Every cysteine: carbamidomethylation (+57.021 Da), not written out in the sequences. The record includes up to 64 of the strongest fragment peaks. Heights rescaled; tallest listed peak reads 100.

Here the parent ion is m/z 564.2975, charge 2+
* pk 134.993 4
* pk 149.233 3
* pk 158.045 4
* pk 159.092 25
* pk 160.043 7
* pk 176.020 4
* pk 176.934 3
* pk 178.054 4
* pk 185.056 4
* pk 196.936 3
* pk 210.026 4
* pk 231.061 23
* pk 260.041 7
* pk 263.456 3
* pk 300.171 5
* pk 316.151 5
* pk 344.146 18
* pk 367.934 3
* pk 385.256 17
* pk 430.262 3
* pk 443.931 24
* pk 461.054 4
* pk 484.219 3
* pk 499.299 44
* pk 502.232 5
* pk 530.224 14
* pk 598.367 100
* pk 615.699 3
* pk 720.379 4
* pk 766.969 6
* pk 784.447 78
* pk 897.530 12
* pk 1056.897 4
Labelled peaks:
385.256 y_3
499.299 y_4
598.367 y_5
784.447 y_6
897.530 y_7
231.061 b_2
344.146 b_3
530.224 b_4
316.151 a_3
502.232 a_4
300.171 LW internal
159.092 W immonium
Assignment: N(+0.98)DLWVNPLR
Probability: 99%
Alternatives: none
Chemical formula: C51H78N14O15
Theoretical neutral mass: 1126.5771 Da
Mass error: +3.0 ppm
Intensity explained: 77%
Protein match: Testis-specific Y-encoded-like protein 2 (TSPYL2, Q9H2G4)
Measured neutral mass: 1126.580 Da
Order not shown by the fragments: N1-D2, P7-R9

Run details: Taxon: Homo sapiens. Experimental condition: strain: U2OS; material: cells; method: Q Exactive HF; fraction: F3. Proteolysis: trypsin. The method of fragmentation was HCD.